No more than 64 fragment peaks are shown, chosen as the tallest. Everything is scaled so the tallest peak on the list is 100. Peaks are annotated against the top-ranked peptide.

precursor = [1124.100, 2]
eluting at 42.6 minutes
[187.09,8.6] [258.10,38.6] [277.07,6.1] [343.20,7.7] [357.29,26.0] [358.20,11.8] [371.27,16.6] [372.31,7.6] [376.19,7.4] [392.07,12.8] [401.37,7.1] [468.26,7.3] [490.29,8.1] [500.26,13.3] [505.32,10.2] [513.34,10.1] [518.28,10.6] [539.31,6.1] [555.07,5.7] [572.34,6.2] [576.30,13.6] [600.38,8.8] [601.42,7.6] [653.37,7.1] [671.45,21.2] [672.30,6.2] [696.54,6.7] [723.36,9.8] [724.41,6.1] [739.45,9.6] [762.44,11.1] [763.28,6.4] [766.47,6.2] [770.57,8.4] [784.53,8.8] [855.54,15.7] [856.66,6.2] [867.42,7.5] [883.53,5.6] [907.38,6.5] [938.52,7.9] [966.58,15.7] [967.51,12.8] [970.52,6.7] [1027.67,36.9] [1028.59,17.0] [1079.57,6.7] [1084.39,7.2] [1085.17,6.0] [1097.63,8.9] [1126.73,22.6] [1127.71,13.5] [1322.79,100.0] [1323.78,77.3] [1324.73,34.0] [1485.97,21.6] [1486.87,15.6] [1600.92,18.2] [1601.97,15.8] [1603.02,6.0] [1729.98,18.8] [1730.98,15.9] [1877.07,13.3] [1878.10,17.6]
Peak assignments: 1322.79 (y(14)); 1323.78 (y(14) isotope); 258.10 (b(3)); 1027.67 (y(11)); 357.29 (y(3)); 1126.73 (y(12)); 1485.97 (y(15)); 671.45 (y(7)); 1729.98 (y(17)); 1600.92 (y(16)); 1878.10 (y(18) isotope); 1028.59 (y(11) isotope); 371.27 (b(4)); 1730.98 (y(17) isotope); 1601.97 (y(16) isotope); 855.54 (y(9)); 1486.87 (y(15) isotope); 1127.71 (y(12) isotope); 500.26 (b(5)-H2O); 1877.07 (y(18)); 762.44 (b(7)); 518.28 (b(5)); 505.32 (y(11)-H2O²⁺); 513.34 (y(5)); 600.38 (y(6)); 784.53 (y(8)); 187.09 (b(2)); 490.29 (a(5)); 343.20 (a(4)); 970.52 (y(10)); 907.38 (b(8)-H2O); 763.28 (b(7) isotope); 856.66 (y(9) isotope); 766.47 (y(8)-H2O); 672.30 (y(7) isotope); 555.07 (y(12)-H2O²⁺)
Potential peptides: {"SVALFEDYPVVGDAIASGVPLK": "99%"}
Elemental formula: C104H163N23O32
Calculated monoisotopic mass: 2246.1835 Da
Share of listed intensity explained: 72%
Cleavages seen: 16 of 21
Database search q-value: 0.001
Neutral mass: 2246.185 Da
Termini: one end was not made by the enzyme

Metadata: Sample conditions: organism: enrichment culture (Acetobacterium wieringae and Comamonas sp.); material: cells; medium: H2/bicarbonate minimal medium; treatment: no isoprene; time: 10 days. Protease: trypsin. Run on Orbitrap Fusion Lumos, fragmented with HCD. Low-resolution MS/MS; allow 0.5 m/z on fragment masses.